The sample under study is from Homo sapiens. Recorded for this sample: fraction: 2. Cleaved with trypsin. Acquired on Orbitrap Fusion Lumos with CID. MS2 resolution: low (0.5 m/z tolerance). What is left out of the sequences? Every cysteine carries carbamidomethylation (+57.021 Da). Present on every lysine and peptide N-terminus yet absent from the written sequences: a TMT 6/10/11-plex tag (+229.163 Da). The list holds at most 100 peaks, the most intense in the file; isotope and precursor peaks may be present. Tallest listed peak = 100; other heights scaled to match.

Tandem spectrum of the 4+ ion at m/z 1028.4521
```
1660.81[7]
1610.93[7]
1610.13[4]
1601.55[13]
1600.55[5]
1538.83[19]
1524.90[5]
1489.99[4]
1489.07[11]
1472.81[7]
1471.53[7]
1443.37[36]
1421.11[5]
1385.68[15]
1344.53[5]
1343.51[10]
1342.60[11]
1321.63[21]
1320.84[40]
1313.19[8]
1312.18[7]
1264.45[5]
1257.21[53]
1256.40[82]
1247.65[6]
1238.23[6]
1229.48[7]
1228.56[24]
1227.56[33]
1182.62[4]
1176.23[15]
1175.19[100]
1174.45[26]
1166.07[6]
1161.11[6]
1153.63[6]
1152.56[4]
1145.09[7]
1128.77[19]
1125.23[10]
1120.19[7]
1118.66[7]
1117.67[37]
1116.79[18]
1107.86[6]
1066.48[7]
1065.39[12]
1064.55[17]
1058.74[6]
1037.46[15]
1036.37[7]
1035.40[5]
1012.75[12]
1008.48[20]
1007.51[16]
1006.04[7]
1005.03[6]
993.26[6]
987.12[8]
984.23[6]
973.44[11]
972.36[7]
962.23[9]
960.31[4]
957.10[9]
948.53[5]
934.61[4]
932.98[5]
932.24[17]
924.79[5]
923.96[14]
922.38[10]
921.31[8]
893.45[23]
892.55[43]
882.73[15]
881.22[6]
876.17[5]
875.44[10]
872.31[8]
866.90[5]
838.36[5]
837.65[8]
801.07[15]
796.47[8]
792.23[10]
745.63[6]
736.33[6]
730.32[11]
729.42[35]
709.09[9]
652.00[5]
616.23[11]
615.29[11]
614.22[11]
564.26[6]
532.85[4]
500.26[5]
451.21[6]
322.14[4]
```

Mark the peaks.
322.14 [y2] | 564.26 [y4] | 729.42 [b4] | 730.32 [b4 M+1] | 801.07 [b11 2+] | 875.44 [b5-NH3 or y14 2+] | 892.55 [b5] | 893.45 [b5 M+1] | 921.31 [y7] | 932.24 [y15 2+] | 962.23 [y23 3+] | 1007.51 [b6] | 1036.37 [y8] | 1037.46 [y17 2+] | 1064.55 [b7] | 1065.39 [b7 M+1] | 1125.23 [b16 2+] | 1174.45 [y19 2+] | 1227.56 [b8] | 1228.56 [b8 M+1] | 1256.40 [y20 2+] | 1320.84 [y21 2+] | 1342.60 [b9] | 1343.51 [b9 M+1] | 1471.53 [b10] | 1489.07 [b22 2+] | 1610.13 [y26 2+]

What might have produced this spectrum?
EEQLYDGYDEEYDCPILDEDRVVDELDNQM[Oxidation]R (prob. 99%)

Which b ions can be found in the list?
b4, b5, b6, b7, b8, b9, b10, b11, b16 and b22.

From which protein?
Adenylate kinase isoenzyme 6 (AK6, Q9Y3D8), residues 40 to 70.